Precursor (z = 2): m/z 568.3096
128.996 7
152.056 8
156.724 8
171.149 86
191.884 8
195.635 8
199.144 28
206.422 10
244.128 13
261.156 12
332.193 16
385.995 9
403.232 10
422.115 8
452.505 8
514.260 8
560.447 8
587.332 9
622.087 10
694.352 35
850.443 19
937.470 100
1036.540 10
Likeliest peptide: VVSGVYQAAGGK, near certain
PTMs: none | Calculated monoisotopic mass: 1134.6033 Da | Matched intensity: 77% | Backbone bonds with an ion: 7 of 11 | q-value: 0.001
Assigned peaks:
171.15	a2
199.14	b2
244.13	y3-NH3
261.16	y3
332.19	y4
403.23	y5
514.26	y6-NH3
694.35	y7
850.44	y9
937.47	y10
1036.54	y11

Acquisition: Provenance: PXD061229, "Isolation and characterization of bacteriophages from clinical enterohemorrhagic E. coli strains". Sample details: organism: Escherichia phage; strain: phi315; material: CsCl-purified phage particles; shiga toxin gene: absent. The protease here was trypsin. Instrument used: Orbitrap Fusion Lumos. Fragmentation used: HCD.